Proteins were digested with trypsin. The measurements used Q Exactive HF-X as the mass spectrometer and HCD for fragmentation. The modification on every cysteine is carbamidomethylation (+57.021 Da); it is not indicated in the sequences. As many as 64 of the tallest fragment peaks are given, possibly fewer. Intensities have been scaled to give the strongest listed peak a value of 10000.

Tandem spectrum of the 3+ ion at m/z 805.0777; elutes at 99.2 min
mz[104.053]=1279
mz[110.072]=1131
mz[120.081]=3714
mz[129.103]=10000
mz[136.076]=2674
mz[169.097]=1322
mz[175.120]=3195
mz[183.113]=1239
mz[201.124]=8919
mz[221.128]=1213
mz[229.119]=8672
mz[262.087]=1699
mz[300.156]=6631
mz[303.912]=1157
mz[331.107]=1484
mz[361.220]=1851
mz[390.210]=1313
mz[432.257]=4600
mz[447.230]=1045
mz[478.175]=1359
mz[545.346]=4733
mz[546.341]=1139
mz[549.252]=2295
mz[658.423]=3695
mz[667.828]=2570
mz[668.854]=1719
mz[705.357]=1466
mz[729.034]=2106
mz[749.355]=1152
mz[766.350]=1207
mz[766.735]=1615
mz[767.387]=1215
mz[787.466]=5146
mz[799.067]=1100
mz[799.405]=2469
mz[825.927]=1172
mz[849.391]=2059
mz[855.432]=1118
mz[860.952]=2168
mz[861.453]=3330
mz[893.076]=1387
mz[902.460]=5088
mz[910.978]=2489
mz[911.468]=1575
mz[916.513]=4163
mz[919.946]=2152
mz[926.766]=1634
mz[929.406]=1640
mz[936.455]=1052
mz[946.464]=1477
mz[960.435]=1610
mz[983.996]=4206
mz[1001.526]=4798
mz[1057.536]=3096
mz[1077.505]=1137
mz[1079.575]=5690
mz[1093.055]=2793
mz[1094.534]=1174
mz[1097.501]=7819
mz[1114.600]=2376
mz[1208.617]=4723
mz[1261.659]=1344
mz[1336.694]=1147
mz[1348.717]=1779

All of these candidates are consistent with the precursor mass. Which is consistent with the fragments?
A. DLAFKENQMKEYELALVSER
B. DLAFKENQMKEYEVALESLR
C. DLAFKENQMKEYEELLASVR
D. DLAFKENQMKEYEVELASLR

The peptide is DLAFKENQMKEYEELLASVR (C).

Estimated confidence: very strong
Peaks accounted for: 201.12 = a2 | 229.12 = b2 | 300.16 = b3 | 1079.58 = y9 | 787.47 = y7 | 545.35 = y5 | 1208.62 = y10 | 432.26 = y4 | 984.00 = y16++ | 916.51 = y8 | 120.08 = immonium F | 658.42 = y6 | 175.12 = y1 | 1057.54 = y17++ | 1093.06 = y18++ | 136.08 = immonium Y | 667.83 = b11++ | 799.41 = prec-NH3+++ | 919.95 = y15++ | 729.03 = y18+++ | 361.22 = y3 | 668.85 = y11++ | 766.74 = y19+++ | 946.46 = b8 | 705.36 = y17+++ | 104.05 = immonium M | 749.36 = b12++ | 1077.51 = b9 | 855.43 = y14++ | 799.07 = prec-H2O+++ | 447.23 = b4